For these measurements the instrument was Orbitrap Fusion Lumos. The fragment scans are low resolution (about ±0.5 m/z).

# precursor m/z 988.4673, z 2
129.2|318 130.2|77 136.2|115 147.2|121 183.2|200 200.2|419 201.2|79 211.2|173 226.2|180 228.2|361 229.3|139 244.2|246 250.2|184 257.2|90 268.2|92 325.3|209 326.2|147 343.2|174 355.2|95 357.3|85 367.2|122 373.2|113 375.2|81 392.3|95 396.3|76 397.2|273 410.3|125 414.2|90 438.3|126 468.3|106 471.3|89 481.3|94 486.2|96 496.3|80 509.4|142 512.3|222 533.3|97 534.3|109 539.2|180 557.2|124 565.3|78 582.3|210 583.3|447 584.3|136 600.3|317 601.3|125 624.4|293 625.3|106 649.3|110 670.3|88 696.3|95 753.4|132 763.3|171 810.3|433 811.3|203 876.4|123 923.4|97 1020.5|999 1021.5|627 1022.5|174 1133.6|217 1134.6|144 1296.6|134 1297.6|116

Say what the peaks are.
147.2: y1
250.2: y2
397.2: y3
512.3: y4
583.3: y5
696.3: y6
753.4: y7
810.3: y8
923.4: y9
1020.5: y10
1133.6: y11
228.2: b2
343.2: b3
471.3: b4
600.3: b5
129.2: y1-18
565.3: y5-18
211.2: b2-17
582.3: b5-18
200.2: a2
584.3: y5 isotope
601.3: b5 isotope
811.3: y8 isotope
1021.5: y10 isotope
1134.6: y11 isotope

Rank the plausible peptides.
1) NLDKEY(ph)LPIGGLADFCK (0.99)

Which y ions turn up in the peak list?
y1, y2, y3, y4, y5, y6, y7, y8, y9, y10 and y11.

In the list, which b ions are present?
b2, b3, b4 and b5.